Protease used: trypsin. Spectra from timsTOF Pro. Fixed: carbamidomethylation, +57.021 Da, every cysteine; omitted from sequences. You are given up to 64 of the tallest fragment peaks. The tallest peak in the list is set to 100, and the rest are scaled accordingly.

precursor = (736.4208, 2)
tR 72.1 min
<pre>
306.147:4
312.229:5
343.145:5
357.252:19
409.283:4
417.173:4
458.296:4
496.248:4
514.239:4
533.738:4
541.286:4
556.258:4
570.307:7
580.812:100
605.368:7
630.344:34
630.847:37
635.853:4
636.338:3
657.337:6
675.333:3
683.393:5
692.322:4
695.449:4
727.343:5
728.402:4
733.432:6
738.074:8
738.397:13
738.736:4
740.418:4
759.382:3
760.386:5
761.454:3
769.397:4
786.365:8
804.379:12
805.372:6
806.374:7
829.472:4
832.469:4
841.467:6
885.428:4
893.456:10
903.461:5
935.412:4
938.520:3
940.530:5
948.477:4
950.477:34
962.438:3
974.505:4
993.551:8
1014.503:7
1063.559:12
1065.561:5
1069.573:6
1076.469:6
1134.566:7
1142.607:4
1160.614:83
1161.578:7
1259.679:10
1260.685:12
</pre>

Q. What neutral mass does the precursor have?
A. A neutral mass of 1470.827 Da follows from (m/z − 1.00728) × 2.

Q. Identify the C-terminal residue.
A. K = lysine.

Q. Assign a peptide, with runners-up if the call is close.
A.
1. LVVPLGCQFTPLK (secure)

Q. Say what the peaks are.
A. 312.229 = b3; 357.252 = y3; 409.283 = b4; 458.296 = y4; 556.258 = int PLGCQ; 580.812 = y10++; 605.368 = y5; 630.344 = y11++; 630.847 = y11++ M+1; 733.432 = y6; 893.456 = y7; 950.477 = y8; 1063.559 = y9; 1142.607 = y10-H2O; 1160.614 = y10; 1259.679 = y11; 1260.685 = y11 M+1

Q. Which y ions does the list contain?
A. y3, y4, y5, y6, y7, y8, y9, y10 and y11.

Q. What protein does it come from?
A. Protein transport protein SEC23 (EDS130_LOCUS9115, A0A813YPM8, Adineta ricciae), residues 34 to 46; the same sequence is also encoded elsewhere (other genes: 3).

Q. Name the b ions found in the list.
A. b3 and b4.

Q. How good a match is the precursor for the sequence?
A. The mass error is +0.1 ppm, as the calculated m/z is 736.4207.